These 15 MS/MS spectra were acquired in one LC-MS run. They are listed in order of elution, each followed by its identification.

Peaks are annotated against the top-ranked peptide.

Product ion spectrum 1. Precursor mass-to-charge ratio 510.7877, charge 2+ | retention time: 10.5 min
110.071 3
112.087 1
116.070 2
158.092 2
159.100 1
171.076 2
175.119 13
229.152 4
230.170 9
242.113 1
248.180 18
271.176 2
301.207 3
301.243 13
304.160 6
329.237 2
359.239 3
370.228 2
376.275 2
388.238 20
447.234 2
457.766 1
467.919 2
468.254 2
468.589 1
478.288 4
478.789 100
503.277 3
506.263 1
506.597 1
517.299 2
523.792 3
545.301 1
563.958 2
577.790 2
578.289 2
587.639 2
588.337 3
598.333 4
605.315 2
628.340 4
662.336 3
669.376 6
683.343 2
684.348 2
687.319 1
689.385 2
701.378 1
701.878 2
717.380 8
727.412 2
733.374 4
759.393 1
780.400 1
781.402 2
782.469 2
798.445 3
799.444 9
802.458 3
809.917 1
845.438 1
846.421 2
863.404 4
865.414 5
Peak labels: 112.087 imm R-NH3, 158.092 y1-NH3, 175.119 y1, 230.170 cleaved tag, 271.176 y2-NH3, 301.243 a1, 329.237 b1, 359.239 y3, 478.789 precursor-CH4SO++, 545.301 y5, 628.340 y6-CH4SO, 662.336 b4, 669.376 b5-CH4SO, 733.374 b5
Proposed sequence: [+229.1629]-VM[+15.9949]GEAIR [90%]
Modifications: a TMT 6/10/11-plex tag on the N-terminus and oxidation on M2 | Formula: C40[13C]4H78N11[15N]O13S | Theoretical neutral mass: 1019.5637 Da | Precursor mass error: -2.7 ppm | Matched intensity: 50% | Protein match: Putative voltage-gated protein (CTHT_0063760, G0SEH4) | Neutral mass: 1019.561 Da

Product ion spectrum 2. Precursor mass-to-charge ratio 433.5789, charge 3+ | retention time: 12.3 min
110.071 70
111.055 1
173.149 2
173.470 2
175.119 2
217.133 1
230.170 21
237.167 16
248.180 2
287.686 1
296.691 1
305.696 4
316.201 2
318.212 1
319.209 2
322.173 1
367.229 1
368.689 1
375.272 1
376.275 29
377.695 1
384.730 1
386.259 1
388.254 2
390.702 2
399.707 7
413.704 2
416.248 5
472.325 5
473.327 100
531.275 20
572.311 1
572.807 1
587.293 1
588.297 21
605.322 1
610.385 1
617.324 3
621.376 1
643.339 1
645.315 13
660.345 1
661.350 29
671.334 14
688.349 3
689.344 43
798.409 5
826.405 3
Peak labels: 110.071 imm H, 230.170 cleaved tag, 237.167 y2++, 305.696 y3++, 376.275 y1, 384.730 y5++, 388.254 a1, 413.704 b5++, 416.248 b1, 473.327 y2, 531.275 b2, 588.297 b3, 610.385 y3, 661.350 a4, 671.334 b4-H2O, 689.344 b4, 798.409 a5, 826.405 b5
Proposed sequence: [+229.1629]-WDGTHPK[+229.1629] [99%]
Modifications: a TMT 6/10/11-plex tag on the N-terminus and a TMT 6/10/11-plex tag on K7 | Formula: C54[13C]8H93N13[15N]2O15 | Theoretical neutral mass: 1297.7185 Da | Precursor mass error: -2.8 ppm | Matched intensity: 86% | Protein match: Secreted protein (CTHT_0049140, G0SB73) | Neutral mass: 1297.715 Da

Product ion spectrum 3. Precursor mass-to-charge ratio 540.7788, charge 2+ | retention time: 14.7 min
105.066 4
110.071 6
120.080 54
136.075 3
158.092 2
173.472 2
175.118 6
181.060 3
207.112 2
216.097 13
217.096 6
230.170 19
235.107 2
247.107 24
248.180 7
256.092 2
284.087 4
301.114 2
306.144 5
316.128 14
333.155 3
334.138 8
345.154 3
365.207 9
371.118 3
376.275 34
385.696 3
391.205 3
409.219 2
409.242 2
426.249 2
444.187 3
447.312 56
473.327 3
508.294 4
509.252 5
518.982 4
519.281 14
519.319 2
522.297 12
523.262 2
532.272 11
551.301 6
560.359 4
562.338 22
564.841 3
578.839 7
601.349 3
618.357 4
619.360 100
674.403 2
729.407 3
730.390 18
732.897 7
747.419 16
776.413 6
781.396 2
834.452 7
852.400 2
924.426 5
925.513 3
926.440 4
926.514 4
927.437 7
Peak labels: 120.080 imm F, 207.112 int. FS-CO, 216.097 int. SQ, 217.096 int. FS-H2O, 230.170 cleaved tag, 235.107 int. FS, 247.107 b2, 301.114 int. QGD, 306.144 a3, 316.128 b3-H2O, 334.138 b3, 365.207 y5-H2O++, 376.275 y1, 409.219 y6-NH3++, 444.187 b4-H2O, 447.312 y2, 562.338 y3, 601.349 y4-H2O, 619.360 y4, 729.407 y5-H2O, 730.390 y5-NH3, 747.419 y5, 834.452 y6
Proposed sequence: [+42.0106]-GFSQGDAK[+229.1629] [99%]
Modifications: acetylation on the N-terminus and a TMT 6/10/11-plex tag on K8 | Formula: C44[13C]4H74N11[15N]O16 | Theoretical neutral mass: 1079.5450 Da | Precursor mass error: -1.8 ppm | Matched intensity: 70% | Protein match: Cytochrome c (CTHT_0002850, G0RZG2) | Neutral mass: 1079.543 Da

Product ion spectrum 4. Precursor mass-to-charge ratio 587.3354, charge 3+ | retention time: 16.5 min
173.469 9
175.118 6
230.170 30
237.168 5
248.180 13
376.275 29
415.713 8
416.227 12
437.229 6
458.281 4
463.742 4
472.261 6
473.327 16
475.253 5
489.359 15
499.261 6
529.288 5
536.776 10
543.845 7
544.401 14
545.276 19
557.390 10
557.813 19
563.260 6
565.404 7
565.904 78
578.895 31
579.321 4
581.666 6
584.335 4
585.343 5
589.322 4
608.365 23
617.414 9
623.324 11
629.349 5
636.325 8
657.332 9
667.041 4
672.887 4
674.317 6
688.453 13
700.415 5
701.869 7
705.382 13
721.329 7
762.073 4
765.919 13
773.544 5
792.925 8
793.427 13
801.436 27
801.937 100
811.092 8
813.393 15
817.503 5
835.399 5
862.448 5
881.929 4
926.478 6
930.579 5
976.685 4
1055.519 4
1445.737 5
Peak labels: 230.170 cleaved tag, 376.275 y1, 415.713 b5++, 463.742 b6-NH3++, 489.359 y2, 536.776 b7++, 543.845 y7++, 545.276 b3, 608.365 y8++, 617.414 y3, 636.325 b9++, 672.887 y9++, 674.317 b4, 688.453 y4, 813.393 b5-NH3, 817.503 y5, 926.478 b6-NH3, 930.579 y6, 1055.519 b7-NH3
Proposed sequence: [+229.1629]-GEEERLEAQIK[+229.1629] [99%]
Modifications: a TMT 6/10/11-plex tag on the N-terminus and a TMT 6/10/11-plex tag on K11 | Formula: C70[13C]8H132N18[15N]2O25 | Theoretical neutral mass: 1758.9882 Da | Precursor mass error: -2.1 ppm | Matched intensity: 29% | Protein match: T-complex protein 1 subunit theta-like protein (CTHT_0026160, G0S6B5) | Neutral mass: 1758.984 Da

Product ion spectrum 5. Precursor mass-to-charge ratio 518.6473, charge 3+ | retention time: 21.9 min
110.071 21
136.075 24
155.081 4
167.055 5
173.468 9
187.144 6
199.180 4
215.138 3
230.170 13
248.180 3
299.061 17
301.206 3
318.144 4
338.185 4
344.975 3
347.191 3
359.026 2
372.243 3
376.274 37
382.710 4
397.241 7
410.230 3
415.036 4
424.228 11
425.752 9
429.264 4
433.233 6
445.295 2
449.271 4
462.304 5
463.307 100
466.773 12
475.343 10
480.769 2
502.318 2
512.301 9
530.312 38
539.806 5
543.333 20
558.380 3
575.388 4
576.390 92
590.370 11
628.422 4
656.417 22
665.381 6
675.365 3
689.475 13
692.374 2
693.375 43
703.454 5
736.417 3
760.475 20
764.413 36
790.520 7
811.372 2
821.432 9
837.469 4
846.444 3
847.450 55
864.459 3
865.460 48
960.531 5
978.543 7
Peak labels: 136.075 imm Y, 187.144 int. TI-CO, 215.138 int. TI, 230.170 cleaved tag, 301.206 b1, 372.243 b2, 376.274 y1, 429.264 b3, 445.295 y2-H2O, 463.307 y2, 502.318 a4, 512.301 b4-H2O, 530.312 b4, 558.380 y3-H2O, 576.390 y3, 665.381 a5, 675.365 b5-H2O, 689.475 y4, 693.375 b5, 736.417 a6, 764.413 b6, 790.520 y5, 837.469 a7, 847.450 b7-H2O, 865.460 b7, 960.531 b8-H2O, 978.543 b8
Proposed sequence: [+229.1629]-AAGTYATIISK[+229.1629] [99%]
Modifications: a TMT 6/10/11-plex tag on the N-terminus and a TMT 6/10/11-plex tag on K11 | Formula: C65[13C]8H122N14[15N]2O20 | Theoretical neutral mass: 1552.9230 Da | Precursor mass error: -1.9 ppm | Matched intensity: 68% | Protein match: Large ribosomal subunit protein uL2m (CTHT_0009980, G0S0G9) | Neutral mass: 1552.920 Da

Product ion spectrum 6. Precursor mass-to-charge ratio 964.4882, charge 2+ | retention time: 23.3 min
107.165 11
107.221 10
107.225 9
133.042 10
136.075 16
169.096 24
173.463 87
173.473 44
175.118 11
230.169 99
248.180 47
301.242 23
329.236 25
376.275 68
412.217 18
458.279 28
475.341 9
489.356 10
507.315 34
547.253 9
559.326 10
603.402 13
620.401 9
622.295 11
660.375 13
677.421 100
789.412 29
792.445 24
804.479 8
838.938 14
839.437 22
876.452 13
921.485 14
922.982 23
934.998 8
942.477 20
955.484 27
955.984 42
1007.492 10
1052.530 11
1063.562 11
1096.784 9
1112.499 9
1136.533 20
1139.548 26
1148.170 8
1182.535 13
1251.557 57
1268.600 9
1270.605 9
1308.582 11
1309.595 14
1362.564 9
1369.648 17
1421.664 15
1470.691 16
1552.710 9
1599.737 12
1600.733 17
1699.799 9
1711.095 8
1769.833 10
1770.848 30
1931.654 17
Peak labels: 230.169 cleaved tag, 301.242 a1, 329.236 b1, 376.275 y1, 458.279 b2, 507.315 y2, 559.326 b3, 620.401 y3, 660.375 b4, 677.421 y4, 789.412 b5, 792.445 y5, 876.452 b6, 921.485 y6, 955.484 precursor-H2O++, 955.984 precursor-NH3++, 1007.492 b7, 1052.530 y7, 1136.533 b8, 1139.548 y8, 1251.557 b9, 1268.600 y9, 1308.582 b10, 1309.595 b10 13C, 1369.648 y10, 1421.664 b11, 1470.691 y11, 1552.710 b12, 1599.737 y12, 1600.733 y12 13C
Proposed sequence: [+229.1629]-VETTESMEDGLMK[+229.1629] [99%]
Modifications: a TMT 6/10/11-plex tag on the N-terminus and a TMT 6/10/11-plex tag on K13 | Formula: C75[13C]8H140N16[15N]2O29S2 | Theoretical neutral mass: 1926.9684 Da | Precursor mass error: -3.4 ppm | Matched intensity: 58% | Protein match: Uncharacterized protein (CTHT_0070440, G0SHL3) | Neutral mass: 1926.962 Da

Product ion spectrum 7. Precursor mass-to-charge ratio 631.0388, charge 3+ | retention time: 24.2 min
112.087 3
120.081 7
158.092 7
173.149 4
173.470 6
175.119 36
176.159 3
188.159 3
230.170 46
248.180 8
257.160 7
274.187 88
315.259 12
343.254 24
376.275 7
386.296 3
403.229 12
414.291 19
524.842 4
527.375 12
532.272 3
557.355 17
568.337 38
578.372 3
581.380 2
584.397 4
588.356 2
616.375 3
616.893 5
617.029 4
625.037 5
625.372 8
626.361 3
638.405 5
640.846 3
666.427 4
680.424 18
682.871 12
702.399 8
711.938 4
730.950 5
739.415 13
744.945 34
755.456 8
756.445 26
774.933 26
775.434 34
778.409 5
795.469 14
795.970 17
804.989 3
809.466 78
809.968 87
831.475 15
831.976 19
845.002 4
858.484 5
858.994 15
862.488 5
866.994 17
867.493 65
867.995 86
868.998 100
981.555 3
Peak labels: 112.087 imm R-NH3, 120.081 imm F, 158.092 y1-NH3, 175.119 y1, 230.170 cleaved tag, 257.160 y2-NH3, 274.187 y2, 315.259 a1, 343.254 b1, 386.296 a2, 403.229 y3, 414.291 b2, 527.375 b3, 532.272 y4, 557.355 b7++, 568.337 y7++, 584.397 b4, 625.037 precursor-H2O+++, 625.372 precursor-H2O+++ 13C, 680.424 b9++, 682.871 y10++, 739.415 y11++, 744.945 b10++, 756.445 b6, 774.933 y12++, 775.434 y12++ 13C, 778.409 y6, 809.466 b11++, 809.968 b11++ 13C, 858.994 b12++
Proposed sequence: [+229.1629]-LALGGDK[+229.1629]FVEEVR [99%]
Modifications: a TMT 6/10/11-plex tag on the N-terminus and a TMT 6/10/11-plex tag on K7 | Formula: C80[13C]8H145N19[15N]2O24 | Theoretical neutral mass: 1890.0980 Da | Precursor mass error: -1.8 ppm | Matched intensity: 61% | Protein match: Probable Xaa-Pro aminopeptidase P (CTHT_0022480, G0S4E0) | Neutral mass: 1890.095 Da

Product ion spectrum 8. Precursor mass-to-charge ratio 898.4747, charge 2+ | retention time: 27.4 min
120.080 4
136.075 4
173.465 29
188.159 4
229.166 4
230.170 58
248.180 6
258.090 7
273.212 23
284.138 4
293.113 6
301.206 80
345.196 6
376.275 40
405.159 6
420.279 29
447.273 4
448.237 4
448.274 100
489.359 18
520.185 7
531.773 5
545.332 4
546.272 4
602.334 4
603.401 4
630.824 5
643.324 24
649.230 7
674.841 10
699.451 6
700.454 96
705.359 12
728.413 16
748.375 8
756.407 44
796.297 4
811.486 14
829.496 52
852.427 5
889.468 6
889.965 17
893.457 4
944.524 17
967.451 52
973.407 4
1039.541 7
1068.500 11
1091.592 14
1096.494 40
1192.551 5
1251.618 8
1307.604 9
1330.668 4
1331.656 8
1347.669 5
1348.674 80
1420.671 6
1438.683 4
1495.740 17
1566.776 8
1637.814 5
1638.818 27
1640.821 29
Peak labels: 120.080 imm F, 230.170 cleaved tag, 258.090 int. PC[+57.0215], 273.212 a1, 301.206 b1, 376.275 y1, 405.159 int. FPC[+57.0215], 420.279 a2, 448.274 b2, 489.359 y2, 520.185 int. PC[+57.0215]FD, 545.332 b3, 603.401 y3, 649.230 int. PC[+57.0215]FDE, 674.841 y9++, 700.454 y4, 705.359 b4, 748.375 y10++, 811.486 y5-H2O, 829.496 y5, 852.427 b5, 889.468 precursor-H2O++, 889.965 precursor-NH3++, 944.524 y6, 967.451 b6, 1068.500 a7, 1091.592 y7, 1096.494 b7, 1251.618 y8, 1330.668 y9-H2O, 1331.656 y9-NH3, 1348.674 y9, 1420.671 b10, 1495.740 y10
Proposed sequence: [+229.1629]-AFPC[+57.0215]FDEPNLK[+229.1629] [99%]
Modifications: a TMT 6/10/11-plex tag on the N-terminus, carbamidomethylation on C4 and a TMT 6/10/11-plex tag on K11 | Formula: C77[13C]8H128N16[15N]2O22S | Theoretical neutral mass: 1794.9380 Da | Precursor mass error: -1.8 ppm | Matched intensity: 75% | Protein match: Aminopeptidase (CTHT_0020550, G0S3C8) | Neutral mass: 1794.935 Da

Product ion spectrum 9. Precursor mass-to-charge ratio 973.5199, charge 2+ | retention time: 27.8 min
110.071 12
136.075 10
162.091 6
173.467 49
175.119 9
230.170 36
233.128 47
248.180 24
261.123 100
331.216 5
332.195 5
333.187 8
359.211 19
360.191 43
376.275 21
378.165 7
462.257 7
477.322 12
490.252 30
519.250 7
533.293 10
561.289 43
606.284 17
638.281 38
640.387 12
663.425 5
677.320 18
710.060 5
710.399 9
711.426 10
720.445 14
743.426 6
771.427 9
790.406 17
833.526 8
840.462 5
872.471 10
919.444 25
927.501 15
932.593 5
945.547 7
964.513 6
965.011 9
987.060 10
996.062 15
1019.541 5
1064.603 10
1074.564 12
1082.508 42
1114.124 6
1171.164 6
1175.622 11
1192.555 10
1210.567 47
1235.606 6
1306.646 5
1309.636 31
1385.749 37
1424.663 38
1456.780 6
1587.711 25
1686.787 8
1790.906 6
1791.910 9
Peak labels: 136.075 imm Y, 230.170 cleaved tag, 331.216 a1, 359.211 b1, 376.275 y1, 462.257 a2, 477.322 y2, 490.252 b2, 533.293 a3, 561.289 b3, 640.387 y3, 711.426 y4, 743.426 a5, 771.427 b5, 840.462 y5, 872.471 b6, 927.501 y6, 964.513 precursor-H2O++, 965.011 precursor-NH3++, 1019.541 b7, 1074.564 y7, 1175.622 y8, 1235.606 b9, 1306.646 b10, 1385.749 y10, 1456.780 y11
Proposed sequence: [+229.1629]-EMAPLTFSEAYTK[+229.1629] [99%]
Modifications: a TMT 6/10/11-plex tag on the N-terminus and a TMT 6/10/11-plex tag on K13 | Formula: C83[13C]8H142N16[15N]2O26S | Theoretical neutral mass: 1945.0272 Da | Precursor mass error: -1.0 ppm | Matched intensity: 32% | Protein match: Probable enoyl-CoA hydratase, mitochondrial (CTHT_0070770, G0SFG9) | Neutral mass: 1945.025 Da

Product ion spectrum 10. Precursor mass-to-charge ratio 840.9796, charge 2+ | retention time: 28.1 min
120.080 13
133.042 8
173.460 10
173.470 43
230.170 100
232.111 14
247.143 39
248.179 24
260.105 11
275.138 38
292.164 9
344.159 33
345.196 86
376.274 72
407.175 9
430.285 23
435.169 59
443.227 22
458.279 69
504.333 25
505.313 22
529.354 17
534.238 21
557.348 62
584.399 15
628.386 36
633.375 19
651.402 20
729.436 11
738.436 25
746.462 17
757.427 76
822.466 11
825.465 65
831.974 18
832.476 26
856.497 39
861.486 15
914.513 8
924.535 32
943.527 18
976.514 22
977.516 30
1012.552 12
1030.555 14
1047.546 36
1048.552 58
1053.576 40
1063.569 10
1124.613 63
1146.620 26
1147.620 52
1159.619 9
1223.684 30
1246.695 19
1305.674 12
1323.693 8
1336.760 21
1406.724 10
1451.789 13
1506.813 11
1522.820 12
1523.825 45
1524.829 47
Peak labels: 120.080 imm F, 230.170 cleaved tag, 345.196 b1, 376.274 y1, 430.285 a2, 458.279 b2, 504.333 y2, 529.354 a3, 557.348 b3, 628.386 b4, 651.402 y3, 729.436 a5, 738.436 y4, 757.427 b5, 825.465 y5, 831.974 precursor-H2O++, 832.476 precursor-NH3++, 856.497 b6, 924.535 y6, 943.527 b7, 1012.552 b8-H2O, 1030.555 b8, 1053.576 y7, 1124.613 y8, 1159.619 b9-H2O, 1223.684 y9, 1305.674 b10, 1336.760 y10
Proposed sequence: [+229.1629]-DLVAEVSSFQK[+229.1629] [99%]
Modifications: a TMT 6/10/11-plex tag on the N-terminus and a TMT 6/10/11-plex tag on K11 | Formula: C70[13C]8H127N15[15N]2O23 | Theoretical neutral mass: 1679.9500 Da | Precursor mass error: -3.2 ppm | Matched intensity: 55% | Protein match: Coenzyme A synthetase-like protein (CTHT_0063670, G0SEG5) | Neutral mass: 1679.945 Da

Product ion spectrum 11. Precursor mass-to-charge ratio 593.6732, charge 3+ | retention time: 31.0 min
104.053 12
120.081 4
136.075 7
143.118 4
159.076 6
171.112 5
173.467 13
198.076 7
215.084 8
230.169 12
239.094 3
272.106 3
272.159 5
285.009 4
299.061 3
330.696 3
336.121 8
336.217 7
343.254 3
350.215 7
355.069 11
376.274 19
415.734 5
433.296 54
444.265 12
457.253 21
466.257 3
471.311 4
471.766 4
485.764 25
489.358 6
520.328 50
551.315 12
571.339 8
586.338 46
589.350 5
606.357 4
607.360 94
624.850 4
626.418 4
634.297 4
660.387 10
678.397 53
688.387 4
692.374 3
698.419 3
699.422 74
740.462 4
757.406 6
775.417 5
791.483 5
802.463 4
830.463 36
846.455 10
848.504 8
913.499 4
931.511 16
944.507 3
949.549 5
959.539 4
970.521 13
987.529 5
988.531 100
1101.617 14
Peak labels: 104.053 imm M, 143.118 int. GL-CO, 159.076 int. TG, 171.112 int. GL, 230.169 cleaved tag, 272.159 int. TGL, 330.696 y5-H2O++, 343.254 b1, 376.274 y1, 433.296 y2, 471.311 b2, 520.328 y3, 586.338 b3, 589.350 y4-H2O, 607.360 y4, 660.387 y5-H2O, 678.397 y5, 699.422 b4, 791.483 y6, 802.463 a5, 830.463 b5, 848.504 y7, 913.499 b6-H2O, 931.511 b6, 949.549 y8, 970.521 b7-H2O, 988.531 b7, 1101.617 b8
Proposed sequence: [+229.1629]-LQDIMTGLASSGK[+229.1629] [99%]
Modifications: a TMT 6/10/11-plex tag on the N-terminus and a TMT 6/10/11-plex tag on K13 | Formula: C71[13C]8H137N17[15N]2O24S | Theoretical neutral mass: 1778.0014 Da | Precursor mass error: -2.0 ppm | Matched intensity: 73% | Protein match: Glycylpeptide N-tetradecanoyltransferase (CTHT_0018070, G0S2Q3) | Neutral mass: 1777.998 Da

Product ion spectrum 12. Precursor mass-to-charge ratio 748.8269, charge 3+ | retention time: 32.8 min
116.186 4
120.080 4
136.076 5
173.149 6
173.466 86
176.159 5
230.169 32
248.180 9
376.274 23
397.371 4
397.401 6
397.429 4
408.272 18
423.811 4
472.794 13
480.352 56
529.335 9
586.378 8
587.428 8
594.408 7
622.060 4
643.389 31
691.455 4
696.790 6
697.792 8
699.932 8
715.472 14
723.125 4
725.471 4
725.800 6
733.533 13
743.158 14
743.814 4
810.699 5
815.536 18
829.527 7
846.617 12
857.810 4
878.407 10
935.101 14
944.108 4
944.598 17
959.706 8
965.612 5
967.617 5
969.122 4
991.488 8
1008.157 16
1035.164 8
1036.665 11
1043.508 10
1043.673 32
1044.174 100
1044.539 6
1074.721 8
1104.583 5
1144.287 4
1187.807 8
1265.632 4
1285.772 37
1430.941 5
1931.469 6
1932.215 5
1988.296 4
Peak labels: 230.169 cleaved tag, 376.274 y1, 408.272 b3++, 423.811 y3++, 472.794 b4++, 480.352 y4++, 529.335 b5++, 587.428 b1, 594.408 y6++, 643.389 b7++, 699.932 b8++, 715.472 y8++, 733.533 y2, 743.158 precursor-NH3+++, 815.536 b3, 829.527 y10++, 846.617 y3, 935.101 b10++, 959.706 y4, 1074.721 y5, 1187.807 y6, 1285.772 b7
Proposed sequence: [+229.1629]-K[+229.1629]LDEILDILK[+229.1629]K[+229.1629] [99%]
Modifications: a TMT 6/10/11-plex tag on the N-terminus, a TMT 6/10/11-plex tag on K1, a TMT 6/10/11-plex tag on K10 and a TMT 6/10/11-plex tag on K11 | Formula: C93[13C]16H190N18[15N]4O26 | Theoretical neutral mass: 2243.4640 Da | Precursor mass error: -2.3 ppm | Matched intensity: 44% | Protein match: proline--tRNA ligase (CTHT_0036140, G0S7A3) | Neutral mass: 2243.459 Da

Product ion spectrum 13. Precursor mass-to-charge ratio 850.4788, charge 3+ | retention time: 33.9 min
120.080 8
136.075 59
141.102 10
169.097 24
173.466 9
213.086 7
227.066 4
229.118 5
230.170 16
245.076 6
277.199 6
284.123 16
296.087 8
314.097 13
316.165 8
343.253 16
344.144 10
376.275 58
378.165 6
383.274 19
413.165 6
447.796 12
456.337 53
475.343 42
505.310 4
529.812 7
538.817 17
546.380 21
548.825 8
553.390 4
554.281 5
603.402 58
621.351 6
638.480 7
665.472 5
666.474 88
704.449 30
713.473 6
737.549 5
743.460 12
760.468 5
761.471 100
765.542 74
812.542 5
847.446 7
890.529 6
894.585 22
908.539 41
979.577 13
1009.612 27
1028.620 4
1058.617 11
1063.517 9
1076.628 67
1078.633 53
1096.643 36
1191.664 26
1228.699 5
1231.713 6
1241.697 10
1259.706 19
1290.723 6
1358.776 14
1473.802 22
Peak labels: 120.080 imm F, 136.075 imm Y, 141.102 int. PA-CO, 169.097 int. PA, 213.086 int. DP, 227.066 int. ED-H2O, 229.118 int. VE, 230.170 cleaved tag, 245.076 int. ED, 284.123 int. DPA, 316.165 int. PAF, 343.253 b1, 344.144 int. VED, 376.275 y1, 378.165 int. YVD, 456.337 b2, 475.343 y2, 529.812 y9-H2O++, 538.817 y9++, 546.380 y3, 553.390 b3, 554.281 int. PIVED, 603.402 y4, 638.480 a4, 666.474 b4, 704.449 y5, 737.549 a5, 743.460 y6-H2O, 761.471 y6, 765.542 b5, 890.529 y7-H2O, 894.585 b6, 908.539 y7, 979.577 y8, 1009.612 b7, 1058.617 y9-H2O, 1076.628 y9, 1078.633 b8-H2O, 1096.643 b8, 1191.664 y10, 1231.713 a9, 1241.697 b9-H2O, 1259.706 b9, 1290.723 y11, 1358.776 b10, 1473.802 b11
Proposed sequence: [+229.1629]-LLPIVEDSYVDPAFGTGAVK[+229.1629] [99%]
Modifications: a TMT 6/10/11-plex tag on the N-terminus and a TMT 6/10/11-plex tag on K20 | Formula: C113[13C]8H191N23[15N]2O34 | Theoretical neutral mass: 2548.4194 Da | Precursor mass error: -1.9 ppm | Matched intensity: 89% | Protein match: Valine--tRNA ligase, mitochondrial (CTHT_0011860, G0S102) | Neutral mass: 2548.415 Da

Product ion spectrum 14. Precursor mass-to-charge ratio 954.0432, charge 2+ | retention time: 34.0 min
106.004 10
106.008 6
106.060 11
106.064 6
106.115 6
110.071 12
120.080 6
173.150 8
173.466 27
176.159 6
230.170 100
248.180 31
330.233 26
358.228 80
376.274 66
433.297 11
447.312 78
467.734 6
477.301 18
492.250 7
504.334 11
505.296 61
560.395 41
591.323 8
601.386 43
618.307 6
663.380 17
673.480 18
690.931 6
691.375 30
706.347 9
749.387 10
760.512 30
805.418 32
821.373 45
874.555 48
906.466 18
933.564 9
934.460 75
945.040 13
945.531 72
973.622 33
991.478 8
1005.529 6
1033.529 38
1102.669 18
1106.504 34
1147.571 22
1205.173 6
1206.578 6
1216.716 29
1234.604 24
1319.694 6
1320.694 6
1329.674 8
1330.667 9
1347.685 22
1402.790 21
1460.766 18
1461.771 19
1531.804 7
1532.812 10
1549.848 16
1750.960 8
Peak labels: 120.080 imm F, 230.170 cleaved tag, 330.233 a1, 358.228 b1, 376.274 y1, 447.312 y2, 477.301 a2, 505.296 b2, 560.395 y3, 663.380 a3, 673.480 y4, 691.375 b3, 760.512 y5, 805.418 b4, 874.555 y6, 906.466 a5, 934.460 b5, 945.040 precursor-H2O++, 945.531 precursor-NH3++, 973.622 y7, 1005.529 a6, 1033.529 b6, 1102.669 y8, 1147.571 b7, 1216.716 y9, 1234.604 b8, 1319.694 a9, 1320.694 a9 13C, 1329.674 b9-H2O, 1330.667 b9-NH3, 1347.685 b9, 1402.790 y10, 1460.766 b10, 1461.771 b10 13C, 1531.804 b11, 1532.812 b11 13C, 1549.848 y11
Proposed sequence: [+229.1629]-QFWNEVNSLIAK[+229.1629] [99%]
Modifications: a TMT 6/10/11-plex tag on the N-terminus and a TMT 6/10/11-plex tag on K12 | Formula: C83[13C]8H141N19[15N]2O23 | Theoretical neutral mass: 1906.0718 Da | Precursor mass error: +0.0 ppm | Matched intensity: 76% | Protein match: Nucleoporin NIC96 (NIC96, G0S024) | Neutral mass: 1906.072 Da

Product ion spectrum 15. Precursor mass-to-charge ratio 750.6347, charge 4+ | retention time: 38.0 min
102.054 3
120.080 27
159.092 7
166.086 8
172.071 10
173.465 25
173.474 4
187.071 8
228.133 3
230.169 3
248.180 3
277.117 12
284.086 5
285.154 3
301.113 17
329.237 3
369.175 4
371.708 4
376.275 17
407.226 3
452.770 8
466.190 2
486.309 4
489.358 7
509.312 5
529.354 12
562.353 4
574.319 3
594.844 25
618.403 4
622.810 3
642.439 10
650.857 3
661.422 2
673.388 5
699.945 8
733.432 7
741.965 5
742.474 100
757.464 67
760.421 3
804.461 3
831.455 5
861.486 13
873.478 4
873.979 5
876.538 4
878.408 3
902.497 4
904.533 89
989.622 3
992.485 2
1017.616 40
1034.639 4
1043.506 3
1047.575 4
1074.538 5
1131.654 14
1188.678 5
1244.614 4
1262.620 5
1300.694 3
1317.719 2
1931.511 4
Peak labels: 102.054 imm E, 120.080 imm F, 159.092 imm W, 230.169 cleaved tag, 376.275 y1, 489.358 y2, 574.319 b3, 618.403 y3, 673.388 b4, 733.432 y4, 760.421 b5, 804.461 y5, 831.455 b6, 861.486 y6, 902.497 b7, 1047.575 y8, 1074.538 b9, 1244.614 b11-H2O, 1262.620 b11
Proposed sequence: [+229.1629]-AC[+57.0215]IVSAAGDSTWAASAGFSVGADELK[+229.1629] [99%]
Modifications: a TMT 6/10/11-plex tag on the N-terminus, carbamidomethylation on C2 and a TMT 6/10/11-plex tag on K26 | Formula: C125[13C]8H209N31[15N]2O43S | Theoretical neutral mass: 2998.5112 Da | Precursor mass error: -0.5 ppm | Matched intensity: 19% | Protein match: Profilin (CTHT_0032700, G0S593) | Neutral mass: 2998.510 Da

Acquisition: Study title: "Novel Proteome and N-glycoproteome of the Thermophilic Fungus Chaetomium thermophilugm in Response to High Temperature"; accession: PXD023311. Species sampled: Thermochaetoides thermophila. Recorded for this sample: strain: CGMCC 3.17990; material: mycelium; medium: CCM medium; time: 3 days growth; temperature: 30, 50 and 55 °C mixed in one TMT set; fraction: 4. Digestion enzyme: trypsin. Spectra were acquired by HCD fragmentation; the instrument was Q Exactive Plus.